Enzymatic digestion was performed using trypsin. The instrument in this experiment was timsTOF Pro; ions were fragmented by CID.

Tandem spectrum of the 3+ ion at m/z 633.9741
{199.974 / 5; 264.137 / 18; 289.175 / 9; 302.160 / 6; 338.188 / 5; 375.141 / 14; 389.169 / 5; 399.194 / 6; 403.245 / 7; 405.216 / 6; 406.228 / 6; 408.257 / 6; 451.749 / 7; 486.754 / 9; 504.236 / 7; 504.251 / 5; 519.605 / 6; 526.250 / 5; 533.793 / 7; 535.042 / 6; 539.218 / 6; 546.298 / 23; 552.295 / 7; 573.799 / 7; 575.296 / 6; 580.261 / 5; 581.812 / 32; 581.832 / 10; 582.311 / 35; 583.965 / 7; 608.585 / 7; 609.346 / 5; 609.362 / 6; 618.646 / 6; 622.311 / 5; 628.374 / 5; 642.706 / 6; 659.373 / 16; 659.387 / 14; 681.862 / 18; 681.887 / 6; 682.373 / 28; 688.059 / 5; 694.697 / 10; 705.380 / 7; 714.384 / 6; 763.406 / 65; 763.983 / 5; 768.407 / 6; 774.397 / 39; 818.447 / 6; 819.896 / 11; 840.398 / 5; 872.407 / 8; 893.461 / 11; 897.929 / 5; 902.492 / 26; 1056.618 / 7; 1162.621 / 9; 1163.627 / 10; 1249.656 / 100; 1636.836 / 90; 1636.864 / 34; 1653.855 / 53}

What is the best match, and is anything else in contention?
DMQYISPYKDFSHLR (prob. 99%)

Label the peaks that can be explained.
{"y5": 659.373, "y6": 774.397, "y7": 902.492, "y7^2": 451.749, "y9": 1162.621, "y9^2": 581.812, "y10": 1249.656, "y11^2": 681.862, "y12^2": 763.406, "y13": 1653.855, "b3": 375.141, "y13-NH3": 1636.836, "int. SHL": 338.188, "int. QYI": 405.216, "int. PYKD": 504.251, "y9^2 M+1": 582.311, "y9 M+1": 1163.627}

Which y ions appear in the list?
y5, y6, y7, y9, y10, y11, y12 and y13.

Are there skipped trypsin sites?
Uncut after K9; total 1.

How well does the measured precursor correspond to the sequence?
Using the theoretical m/z of 633.9734, one obtains an error of +1.0 ppm.